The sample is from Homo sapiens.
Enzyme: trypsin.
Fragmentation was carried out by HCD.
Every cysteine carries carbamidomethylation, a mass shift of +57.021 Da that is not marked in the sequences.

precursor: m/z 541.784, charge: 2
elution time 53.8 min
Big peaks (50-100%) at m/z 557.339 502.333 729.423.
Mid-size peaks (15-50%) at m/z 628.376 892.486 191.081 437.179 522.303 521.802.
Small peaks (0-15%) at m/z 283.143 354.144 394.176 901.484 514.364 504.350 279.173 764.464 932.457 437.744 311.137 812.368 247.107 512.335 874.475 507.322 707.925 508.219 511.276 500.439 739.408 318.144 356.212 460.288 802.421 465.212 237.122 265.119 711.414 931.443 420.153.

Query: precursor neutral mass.
1081.553 Da [(m/z − 1.00728) × 2].

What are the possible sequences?
[Carbamyl]-FYTAPTAIR
Match probability: 99%

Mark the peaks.
460.288 = y4, 557.339 = y5 +P, 279.173 = y5++, 628.376 = y6 +A, 729.423 = y7 +T, 892.486 = y8 +Y, 191.081 = b1 +[Carbamyl]-F, 354.144 = b2 +Y, 711.414 = y7-H2O, 356.212 = y7-H2O++, 874.475 = y8-H2O, 437.744 = y8-H2O++, 437.179 = b3-H2O, 508.219 = b4-H2O, 237.122 = int. YT-CO, 247.107 = int. YT-H2O, 265.119 = int. YT

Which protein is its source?
Acetyl-coenzyme A synthetase, cytoplasmic (ACSS2, Q9NR19), residues 406 to 414.

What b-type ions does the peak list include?
b1 and b2.

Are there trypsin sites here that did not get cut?
None.

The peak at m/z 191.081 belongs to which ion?
The m/z 191.081 peak is b1, meaning the first residue (F), charge 1+.